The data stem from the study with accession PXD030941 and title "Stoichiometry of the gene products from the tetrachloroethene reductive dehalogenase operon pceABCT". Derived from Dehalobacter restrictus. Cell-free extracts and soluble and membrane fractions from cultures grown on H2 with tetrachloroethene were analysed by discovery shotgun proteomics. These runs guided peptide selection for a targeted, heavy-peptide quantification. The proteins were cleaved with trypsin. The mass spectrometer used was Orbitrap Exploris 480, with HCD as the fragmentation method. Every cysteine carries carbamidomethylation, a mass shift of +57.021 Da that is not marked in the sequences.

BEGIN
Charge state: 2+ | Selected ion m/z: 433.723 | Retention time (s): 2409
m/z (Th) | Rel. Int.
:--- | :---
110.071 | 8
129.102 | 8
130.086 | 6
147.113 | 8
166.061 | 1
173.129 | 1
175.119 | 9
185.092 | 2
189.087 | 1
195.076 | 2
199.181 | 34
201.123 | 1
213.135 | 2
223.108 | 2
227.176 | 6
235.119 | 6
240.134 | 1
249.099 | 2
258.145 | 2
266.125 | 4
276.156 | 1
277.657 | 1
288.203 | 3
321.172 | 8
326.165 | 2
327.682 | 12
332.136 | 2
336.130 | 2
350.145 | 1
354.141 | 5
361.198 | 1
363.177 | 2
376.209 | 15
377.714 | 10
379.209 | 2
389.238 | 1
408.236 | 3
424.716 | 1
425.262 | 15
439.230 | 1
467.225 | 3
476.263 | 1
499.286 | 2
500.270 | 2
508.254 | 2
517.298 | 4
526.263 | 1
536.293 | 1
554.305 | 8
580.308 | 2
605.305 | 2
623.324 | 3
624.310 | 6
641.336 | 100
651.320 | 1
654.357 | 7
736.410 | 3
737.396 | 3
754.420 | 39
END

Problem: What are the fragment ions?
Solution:
y1 +K: 147.113
y2 +E: 276.156
y3 +L: 389.238
y4 +Q: 517.298
y5 +H: 654.357
y5^2: 327.682
y6^2 +P: 376.209
b3 +DPH: 350.145
y1-H2O: 129.102
y1-NH3: 130.086
y2-H2O: 258.145
y4-H2O: 499.286
y4-NH3: 500.270
b2-H2O: 195.076
b3-H2O: 332.136
a2: 185.092
parent-H2O^2: 424.716
immonium H: 110.071

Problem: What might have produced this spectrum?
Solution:
* DPHQLEK	99%